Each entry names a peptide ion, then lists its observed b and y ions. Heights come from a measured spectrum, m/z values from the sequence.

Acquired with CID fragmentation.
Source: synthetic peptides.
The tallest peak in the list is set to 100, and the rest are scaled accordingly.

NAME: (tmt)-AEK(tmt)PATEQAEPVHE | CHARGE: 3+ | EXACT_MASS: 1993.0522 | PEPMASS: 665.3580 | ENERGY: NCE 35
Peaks
  (285.1194; 12) = y2
  (394.2575; 5) = b3^2
  (430.2499; 2) = b2
  (478.3025; 2) = b5^2
  (481.2405; 10) = y4
  (528.8263; 2) = b6^2
  (593.3476; 6) = b7^2
  (610.2831; 3) = y5
  (657.3769; 6) = b8^2
  (692.8954; 19) = b9^2
  (757.4167; 100) = b10^2
  (782.9120; 2) = y12^2
  (787.5078; 2) = b3
  (805.9431; 31) = b11^2
  (847.4333; 2) = y13^2
  (855.4774; 87) = b12^2
$$$$

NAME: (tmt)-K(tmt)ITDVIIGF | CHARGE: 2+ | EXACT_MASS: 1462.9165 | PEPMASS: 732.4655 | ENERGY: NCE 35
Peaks
  (336.1918; 1) = y3
  (458.7970; 42) = b4^2
  (508.3312; 43) = b5^2
  (564.8733; 100) = b6^2
  (587.4281; 1) = b1
  (621.4153; 74) = b7^2
  (649.9260; 31) = b8^2
  (700.5121; 1) = b2
  (916.5868; 3) = b4
  (1015.6552; 6) = b5
  (1128.7393; 10) = b6
$$$$

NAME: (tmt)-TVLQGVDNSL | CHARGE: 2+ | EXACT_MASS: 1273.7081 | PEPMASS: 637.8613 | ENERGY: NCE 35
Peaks
  (219.1339; 5) = y2
  (333.1768; 3) = y3
  (430.2863; 31) = b2
  (448.2038; 41) = y4
  (543.3704; 36) = b3
  (547.2722; 3) = y5
  (604.2937; 26) = y6
  (671.4290; 33) = b4
  (728.4504; 5) = b5
  (732.3522; 23) = y7
  (827.5188; 100) = b6
  (845.4363; 18) = y8
  (942.5458; 10) = b7
  (1056.5887; 13) = b8
$$$$

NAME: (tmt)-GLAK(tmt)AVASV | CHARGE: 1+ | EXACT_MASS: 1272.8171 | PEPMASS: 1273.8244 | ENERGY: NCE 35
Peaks
  (400.2757; 2) = b2
  (471.3128; 3) = b3
  (803.5188; 8) = y6
  (828.5707; 61) = b4
  (874.5559; 7) = y7
  (899.6078; 81) = b5
  (987.6400; 4) = y8
  (998.6763; 100) = b6
  (1069.7134; 79) = b7
  (1156.7454; 43) = b8
$$$$

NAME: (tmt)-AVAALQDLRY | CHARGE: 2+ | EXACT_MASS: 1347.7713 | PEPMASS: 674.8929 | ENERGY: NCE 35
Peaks
  (301.2073; 7) = b1
  (338.1823; 2) = y2
  (400.2757; 8) = b2
  (451.2664; 100) = y3
  (471.3128; 7) = b3
  (542.3500; 11) = b4
  (566.2933; 1) = y4
  (584.3560; 30) = b9^2
  (655.4340; 9) = b5
  (694.3519; 1) = y5
  (783.4926; 6) = b6
  (807.4359; 3) = y6
  (878.4730; 4) = y7
  (898.5195; 98) = b7
  (949.5101; 7) = y8
  (1011.6036; 2) = b8
  (1048.5786; 5) = y9
$$$$

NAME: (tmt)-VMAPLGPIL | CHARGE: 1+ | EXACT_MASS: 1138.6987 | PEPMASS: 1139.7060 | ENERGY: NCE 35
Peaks
  (329.2386; 7) = b1
  (342.2387; 2) = y3
  (399.2602; 4) = y4
  (460.2791; 42) = b2
  (531.3162; 97) = b3
  (609.3970; 55) = y6
  (628.3690; 12) = b4
  (680.4341; 21) = y7
  (741.4531; 66) = b5
  (798.4745; 95) = b6
  (811.4746; 7) = y8
  (895.5273; 6) = b7
  (1008.6113; 100) = b8
$$$$

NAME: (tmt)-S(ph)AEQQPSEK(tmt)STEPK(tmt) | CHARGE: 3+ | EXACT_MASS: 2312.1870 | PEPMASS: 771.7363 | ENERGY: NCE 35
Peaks
  (301.6892; 1) = y3^2
  (376.2757; 7) = y1
  (397.1686; 8) = b1
  (468.2057; 1) = b2
  (473.3285; 72) = y2
  (574.3580; 39) = y6^2
  (597.2483; 11) = b3
  (602.3711; 6) = y3
  (638.8793; 10) = y7^2
  (682.3953; 2) = y8^2
  (703.4188; 12) = y4
  (725.3068; 20) = b4
  (730.9217; 100) = y9^2
  (762.3790; 12) = b9^2
  (790.4508; 15) = y5
  (794.9510; 8) = y10^2
  (805.8950; 2) = b10^2
  (853.3654; 25) = b5
  (856.4188; 2) = b11^2
  (858.9803; 32) = y11^2
  (920.9401; 18) = b12^2
  (923.5015; 9) = y12^2
  (950.4182; 6) = b6
  (959.0201; 48) = y13^2
  (969.4666; 1) = b13^2
  (1037.4502; 1) = b7
  (1147.7087; 3) = y6
  (1166.4928; 5) = b8
  (1460.8361; 3) = y9
$$$$

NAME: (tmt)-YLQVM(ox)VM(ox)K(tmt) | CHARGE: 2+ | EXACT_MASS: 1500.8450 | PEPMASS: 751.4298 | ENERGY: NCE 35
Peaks
  (393.2336; 67) = b1
  (506.3176; 67) = b2
  (634.3762; 100) = b3
  (733.4446; 100) = b4
  (868.4833; 33) = y5
$$$$

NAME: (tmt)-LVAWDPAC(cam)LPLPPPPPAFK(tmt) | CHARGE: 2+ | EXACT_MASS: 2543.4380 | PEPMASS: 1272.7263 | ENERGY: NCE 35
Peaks
  (442.3227; 4) = b2
  (513.3598; 5) = b3
  (523.3442; 2) = y2
  (691.4340; 7) = y4
  (699.4391; 6) = b4
  (788.4868; 14) = y5
  (814.4661; 65) = b5
  (885.5396; 73) = y6
  (982.5559; 25) = b7
  (1052.0686; 3) = y17^2
  (1079.6451; 100) = y8
  (1142.5865; 11) = b8
  (1192.7291; 2) = y9
  (1255.6707; 26) = b9
  (1289.7819; 14) = y10
  (1352.7234; 3) = b10
  (1402.8660; 4) = y11
  (1465.8075; 62) = b11
  (1562.8966; 5) = y12
  (1659.9130; 2) = b13
  (1730.9865; 22) = y14
  (1846.0134; 2) = y15
$$$$

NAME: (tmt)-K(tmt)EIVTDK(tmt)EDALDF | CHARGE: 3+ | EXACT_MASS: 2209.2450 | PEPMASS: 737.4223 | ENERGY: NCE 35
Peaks
  (358.7390; 44) = b2^2
  (415.2810; 31) = b3^2
  (465.2344; 31) = y4
  (515.3391; 12) = b5^2
  (572.8525; 100) = b6^2
  (716.4707; 6) = b2
  (751.4815; 6) = b7^2
  (816.0028; 12) = b8^2
  (873.5162; 37) = b9^2
  (909.0348; 19) = b10^2
  (965.5768; 25) = b11^2
  (1023.0903; 19) = b12^2
  (1029.6709; 6) = b5
  (1066.5618; 25) = y7
  (1282.6365; 6) = y9
$$$$

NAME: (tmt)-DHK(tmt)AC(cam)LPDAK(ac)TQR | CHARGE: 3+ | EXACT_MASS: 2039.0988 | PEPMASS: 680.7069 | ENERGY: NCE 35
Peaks
  (303.1775; 2) = y2
  (345.1971; 27) = b1
  (404.2252; 3) = y3
  (420.2606; 16) = b3^2
  (429.2274; 3) = y7^2
  (455.7792; 10) = b4^2
  (482.2561; 6) = b2
  (485.7694; 1) = y8^2
  (535.7945; 43) = b5^2
  (565.7848; 3) = y9^2
  (574.3307; 4) = y4
  (592.3365; 60) = b6^2
  (601.3033; 2) = y10^2
  (640.8629; 4) = b7^2
  (645.3679; 90) = y5
  (698.3764; 100) = b8^2
  (733.8950; 6) = b9^2
  (760.3948; 4) = y6
  (779.9323; 13) = y11^2
  (818.9477; 13) = b10^2
  (839.5140; 5) = b3
  (848.4617; 83) = y12^2
  (857.4476; 42) = y7
  (869.4716; 1) = b11^2
  (910.5511; 1) = b4
  (933.5009; 16) = b12^2
  (970.5316; 7) = y8
  (1130.5623; 4) = y9
  (1183.6658; 2) = b6
  (1201.5994; 4) = y10
$$$$

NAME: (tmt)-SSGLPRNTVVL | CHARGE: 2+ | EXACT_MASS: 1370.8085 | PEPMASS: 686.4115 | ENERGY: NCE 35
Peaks
  (231.1703; 3) = y2
  (317.2022; 7) = b1
  (351.2189; 2) = y6^2
  (399.7452; 2) = y7^2
  (404.2343; 6) = b2
  (414.2505; 12) = b6^2
  (461.2557; 12) = b3
  (471.2719; 11) = b7^2
  (521.7958; 24) = b8^2
  (545.3293; 2) = y5
  (571.3300; 62) = b9^2
  (574.3398; 55) = b4
  (620.8642; 100) = b10^2
  (671.3926; 9) = b5
  (798.4832; 25) = y7
  (827.4937; 3) = b6
  (911.5673; 3) = y8
  (968.5887; 10) = y9
  (1042.5842; 2) = b8
  (1055.6207; 17) = y10
  (1141.6527; 11) = b9
  (1240.7211; 2) = b10
$$$$